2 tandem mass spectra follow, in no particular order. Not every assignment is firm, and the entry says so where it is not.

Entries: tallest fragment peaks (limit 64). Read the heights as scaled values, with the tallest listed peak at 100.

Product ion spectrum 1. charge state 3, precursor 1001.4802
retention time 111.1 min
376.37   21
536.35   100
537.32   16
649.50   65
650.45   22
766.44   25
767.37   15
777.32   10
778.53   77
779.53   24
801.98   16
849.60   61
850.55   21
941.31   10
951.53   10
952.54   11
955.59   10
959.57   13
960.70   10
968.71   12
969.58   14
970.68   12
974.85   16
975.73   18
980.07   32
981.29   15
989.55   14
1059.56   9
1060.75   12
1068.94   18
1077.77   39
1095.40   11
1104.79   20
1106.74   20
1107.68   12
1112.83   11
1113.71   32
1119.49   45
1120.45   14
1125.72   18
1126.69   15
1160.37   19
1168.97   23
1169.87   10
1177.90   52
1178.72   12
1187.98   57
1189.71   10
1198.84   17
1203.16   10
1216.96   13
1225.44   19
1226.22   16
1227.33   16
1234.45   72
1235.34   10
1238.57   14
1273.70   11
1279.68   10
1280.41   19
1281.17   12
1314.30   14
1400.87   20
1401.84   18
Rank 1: SSAAQAIHP(ox)GYGFLSENMEFAELC(cam)K(tmt)
Confidence in the match: 0.60
Alternatives: SSAAQAIHPGYGFLSENM(ox)EFAELC(cam)K(tmt) - 0.30
Fragment matches (best match): 376.37 (y1); 536.35 (y2); 537.32 (y2 M+1); 649.50 (y3); 650.45 (y3 M+1); 766.44 (b8); 767.37 (b8 M+1); 778.53 (y4); 779.53 (y4 M+1); 849.60 (y5); 952.54 (y14++); 1077.77 (b20++); 1119.49 (y17++); 1125.72 (y7); 1126.69 (y7 M+1); 1177.90 (b22++); 1187.98 (y18++); 1234.45 (b23++); 1279.68 (y20++); 1314.30 (b24++)

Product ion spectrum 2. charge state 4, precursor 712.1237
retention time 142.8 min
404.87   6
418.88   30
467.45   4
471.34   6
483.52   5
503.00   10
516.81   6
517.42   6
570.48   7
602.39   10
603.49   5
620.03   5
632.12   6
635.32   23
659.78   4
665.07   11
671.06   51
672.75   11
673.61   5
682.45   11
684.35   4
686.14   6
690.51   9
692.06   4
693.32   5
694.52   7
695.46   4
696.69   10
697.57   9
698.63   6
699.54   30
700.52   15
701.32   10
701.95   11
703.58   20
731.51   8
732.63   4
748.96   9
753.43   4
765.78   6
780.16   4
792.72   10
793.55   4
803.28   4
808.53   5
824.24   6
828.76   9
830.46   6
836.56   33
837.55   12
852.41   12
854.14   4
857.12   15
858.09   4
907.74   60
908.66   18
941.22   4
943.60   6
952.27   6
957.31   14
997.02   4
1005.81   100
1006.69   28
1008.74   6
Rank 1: (tmt)-LQVEHPVTEMITGTDLVEWQLR with a sodium ion in place of a proton (+21.982 Da) (unlocalised)
Confidence in the match: 0.90
Fragment matches: 418.88 (b5++); 471.34 (b2); 570.48 (b3); 602.39 (y4); 603.49 (y4 M+1); 682.45 (b4-NH3); 699.54 (b4); 700.52 (b4 M+1); 731.51 (y5); 732.63 (y5 M+1); 792.72 (y13++ or y20+++); 830.46 (y6); 836.56 (b5); 837.55 (b5 M+1); 857.12 (y14++); 907.74 (y15++); 943.60 (y7); 957.31 (y16++); 1005.81 (y17++); 1008.74 (b16++)

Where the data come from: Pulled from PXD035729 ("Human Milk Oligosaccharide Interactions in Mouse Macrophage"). Species of origin: Mus musculus. Sample conditions: strain: RAW 264.7; material: macrophage cells; extract: streptavidin enrichment of probe-crosslinked proteins. Proteolysis was carried out with trypsin. These are CID spectra. Fragment tolerance: 0.5 m/z.